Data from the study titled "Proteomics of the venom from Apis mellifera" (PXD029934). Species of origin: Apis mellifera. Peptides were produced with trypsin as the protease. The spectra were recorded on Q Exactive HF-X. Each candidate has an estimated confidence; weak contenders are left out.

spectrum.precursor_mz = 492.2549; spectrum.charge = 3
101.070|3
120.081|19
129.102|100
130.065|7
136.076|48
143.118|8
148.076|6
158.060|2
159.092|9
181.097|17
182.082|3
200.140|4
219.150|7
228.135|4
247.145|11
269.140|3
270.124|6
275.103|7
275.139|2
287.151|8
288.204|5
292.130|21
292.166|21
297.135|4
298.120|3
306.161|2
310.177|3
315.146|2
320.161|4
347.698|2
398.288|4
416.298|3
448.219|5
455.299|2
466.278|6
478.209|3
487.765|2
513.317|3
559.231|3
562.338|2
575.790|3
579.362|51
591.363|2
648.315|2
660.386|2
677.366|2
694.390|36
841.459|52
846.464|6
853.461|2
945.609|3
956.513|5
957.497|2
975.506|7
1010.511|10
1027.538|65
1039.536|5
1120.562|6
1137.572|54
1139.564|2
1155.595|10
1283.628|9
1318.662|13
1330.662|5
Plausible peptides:
1. [+57.0215]-VYQWFDLRKY, 90%
Error: +1.6 ppm; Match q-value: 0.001; Precursor neutral mass: 1473.743 Da
Identified fragments: 101.070 is immonium Q | 120.081 is immonium F | 129.102 is a1 | 136.076 is immonium Y | 159.092 is immonium W | 182.082 is y1 | 287.151 is internal QW-CO | 292.130 is internal YQ | 292.166 is a2 | 310.177 is y2 | 315.146 is internal QW | 320.161 is b2 | 347.698 is y5++ | 398.288 is internal LRK | 448.219 is b3 | 466.278 is y3 | 478.209 is internal YQW | 513.317 is internal DLRK | 562.338 is y4-NH3 | 579.362 is y4 | 677.366 is y5-NH3 | 694.390 is y5 | 841.459 is y6 | 1010.511 is y7-NH3 | 1027.538 is y7 | 1155.595 is y8 | 1318.662 is y9